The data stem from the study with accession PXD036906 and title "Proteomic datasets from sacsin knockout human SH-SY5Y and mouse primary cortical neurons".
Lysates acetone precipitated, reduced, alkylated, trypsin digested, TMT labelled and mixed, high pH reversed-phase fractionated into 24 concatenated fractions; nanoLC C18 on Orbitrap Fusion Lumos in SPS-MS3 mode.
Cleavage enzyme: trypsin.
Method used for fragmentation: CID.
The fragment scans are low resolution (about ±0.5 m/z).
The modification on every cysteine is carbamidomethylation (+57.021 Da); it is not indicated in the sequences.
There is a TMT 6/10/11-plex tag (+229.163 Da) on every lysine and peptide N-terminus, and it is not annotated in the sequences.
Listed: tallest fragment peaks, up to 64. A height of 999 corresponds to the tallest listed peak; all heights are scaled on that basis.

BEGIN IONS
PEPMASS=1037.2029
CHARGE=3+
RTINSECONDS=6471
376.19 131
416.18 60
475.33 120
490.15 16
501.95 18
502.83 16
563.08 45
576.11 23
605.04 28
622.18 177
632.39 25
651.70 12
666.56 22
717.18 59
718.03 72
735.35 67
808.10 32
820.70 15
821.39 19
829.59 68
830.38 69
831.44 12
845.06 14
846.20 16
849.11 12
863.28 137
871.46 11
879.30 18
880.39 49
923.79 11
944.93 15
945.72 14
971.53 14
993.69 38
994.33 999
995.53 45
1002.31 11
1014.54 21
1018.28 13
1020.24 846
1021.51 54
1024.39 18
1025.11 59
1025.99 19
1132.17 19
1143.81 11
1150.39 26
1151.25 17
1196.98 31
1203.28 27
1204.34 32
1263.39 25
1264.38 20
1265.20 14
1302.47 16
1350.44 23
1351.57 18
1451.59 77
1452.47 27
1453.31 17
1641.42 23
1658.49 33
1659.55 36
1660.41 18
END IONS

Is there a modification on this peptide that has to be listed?
None.

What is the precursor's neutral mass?
3108.587 Da. Working: subtract the proton mass 1.00728 from the m/z, then multiply by 3.

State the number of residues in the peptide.
The peptide is 26 residues long.

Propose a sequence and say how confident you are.
TGNAYLTAELSTPDGSVADGEILDNK [0.99]

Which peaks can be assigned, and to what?
376.19 y1 +K, 605.04 y3 +DN, 416.18 y5 2+ +IL, 1203.28 y9, 1658.49 y14, 829.59 y14 2+, 880.39 y15 2+ +T, 475.33 b7 2+, 1021.51 b8 +A, 1150.39 b9 +E, 1263.39 b10 +L, 1350.44 b11 +S, 1451.59 b12 +T, 1151.25 b9 isotope, 1264.38 b10 isotope, 1351.57 b11 isotope, 1452.47 b12 isotope, 1659.55 y14 isotope